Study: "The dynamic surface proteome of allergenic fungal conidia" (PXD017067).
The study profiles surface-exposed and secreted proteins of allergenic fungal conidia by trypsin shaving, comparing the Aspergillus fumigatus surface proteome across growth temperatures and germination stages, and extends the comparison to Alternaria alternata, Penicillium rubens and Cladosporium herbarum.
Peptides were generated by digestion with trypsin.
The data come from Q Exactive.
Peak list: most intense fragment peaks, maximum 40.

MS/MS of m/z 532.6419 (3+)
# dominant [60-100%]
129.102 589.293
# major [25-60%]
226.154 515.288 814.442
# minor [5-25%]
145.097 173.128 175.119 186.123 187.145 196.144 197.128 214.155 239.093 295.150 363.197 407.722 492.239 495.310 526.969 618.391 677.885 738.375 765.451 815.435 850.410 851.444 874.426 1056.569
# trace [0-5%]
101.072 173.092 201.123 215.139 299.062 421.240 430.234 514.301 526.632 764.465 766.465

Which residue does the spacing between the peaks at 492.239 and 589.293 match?
It works out to 97.054, which fits proline (P) (residue mass 97.053).

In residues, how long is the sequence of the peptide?
Number of residues: 14.

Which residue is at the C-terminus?
It is arginine (R).

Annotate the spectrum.
101.072: a1, 175.119: y1, 214.155: a2, 226.154: int. PK, 295.150: y5^2, 363.197: y3, 407.722: y7^2, 492.239: y4, 495.310: b9-18^2, 526.632: precursor-18^3, 526.969: precursor-17^3, 589.293: y5, 677.885: y12^2, 764.465: b7-18, 765.451: b7-17, 814.442: y7, 1056.569: y9

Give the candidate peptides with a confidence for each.
QLGLKLEPKPESTR
Assignment confidence: high

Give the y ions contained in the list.
y1, y3, y4, y5, y7, y9 and y12.

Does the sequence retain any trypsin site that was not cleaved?
Yes, 1: after K5.

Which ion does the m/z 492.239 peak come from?
Identity of m/z 492.239: y4 - the last 4 residues (ESTR), charge 1+.